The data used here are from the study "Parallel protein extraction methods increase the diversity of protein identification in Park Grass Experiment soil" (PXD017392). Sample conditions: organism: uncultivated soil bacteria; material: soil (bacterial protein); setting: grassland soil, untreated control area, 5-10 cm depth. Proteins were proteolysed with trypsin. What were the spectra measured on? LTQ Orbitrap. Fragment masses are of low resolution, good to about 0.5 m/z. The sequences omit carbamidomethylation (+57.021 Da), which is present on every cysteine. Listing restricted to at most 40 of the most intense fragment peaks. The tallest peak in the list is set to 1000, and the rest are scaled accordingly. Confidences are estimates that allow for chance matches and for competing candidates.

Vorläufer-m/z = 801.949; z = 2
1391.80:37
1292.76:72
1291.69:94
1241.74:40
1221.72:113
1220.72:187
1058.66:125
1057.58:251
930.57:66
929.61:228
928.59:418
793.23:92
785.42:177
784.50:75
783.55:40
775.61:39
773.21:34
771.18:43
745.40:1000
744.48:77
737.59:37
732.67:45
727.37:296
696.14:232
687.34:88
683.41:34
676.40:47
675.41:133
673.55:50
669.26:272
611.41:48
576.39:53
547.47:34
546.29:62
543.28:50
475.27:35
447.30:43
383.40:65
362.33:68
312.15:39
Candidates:
* IVVAYEPVWAIGTGK | very low, 35%
Interpreted peaks: [(362.33, "y4"), (475.27, "y5"), (928.59, "y9"), (1220.72, "y11"), (1291.69, "y12"), (696.14, "y13^2"), (745.40, "y14^2"), (312.15, "b3"), (383.40, "b4"), (675.41, "b6"), (1241.74, "b11"), (744.48, "a7"), (1057.58, "y10 or b9"), (793.23, "parent-18^2"), (676.40, "b6 iso1"), (929.61, "y9 iso1"), (1221.72, "y11 iso1"), (1292.76, "y12 iso1")]